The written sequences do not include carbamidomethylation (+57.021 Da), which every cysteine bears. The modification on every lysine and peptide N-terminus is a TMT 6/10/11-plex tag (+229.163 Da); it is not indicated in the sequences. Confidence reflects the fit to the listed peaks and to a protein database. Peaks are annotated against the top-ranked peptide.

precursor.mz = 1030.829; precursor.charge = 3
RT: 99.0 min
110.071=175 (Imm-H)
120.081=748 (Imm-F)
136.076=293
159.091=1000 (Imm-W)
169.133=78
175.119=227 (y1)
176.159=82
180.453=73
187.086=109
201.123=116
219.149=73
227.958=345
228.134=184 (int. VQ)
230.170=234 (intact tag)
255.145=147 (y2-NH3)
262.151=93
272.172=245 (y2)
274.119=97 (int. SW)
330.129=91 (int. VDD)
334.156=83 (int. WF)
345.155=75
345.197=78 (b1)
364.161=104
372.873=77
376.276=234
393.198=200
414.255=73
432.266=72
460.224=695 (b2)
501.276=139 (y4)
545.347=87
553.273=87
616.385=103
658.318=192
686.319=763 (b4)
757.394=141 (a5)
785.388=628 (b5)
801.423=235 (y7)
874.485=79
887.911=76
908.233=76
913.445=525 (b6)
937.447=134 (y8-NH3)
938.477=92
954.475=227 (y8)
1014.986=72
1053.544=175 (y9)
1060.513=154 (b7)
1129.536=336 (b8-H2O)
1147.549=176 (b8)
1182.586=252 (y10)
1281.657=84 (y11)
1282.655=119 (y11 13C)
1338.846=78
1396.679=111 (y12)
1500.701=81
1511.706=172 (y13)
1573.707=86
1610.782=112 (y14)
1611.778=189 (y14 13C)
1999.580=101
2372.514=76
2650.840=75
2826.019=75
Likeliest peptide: DDPEVQFSWFVDDVEVH(+15.99)TAQTQPR (prob. 75%); or something else (prob. 25%)

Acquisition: Material from Drosophila melanogaster was analysed. Sample conditions: material: embryos; time: 18-24 h after egg laying; extract: anti-HA immunoprecipitation; mixed conditions: BRWD3-HA IP and Oregon-R control IP, 3 replicates each. Proteins were digested with trypsin. For these measurements the instrument was Orbitrap Fusion and fragmentation was done by HCD.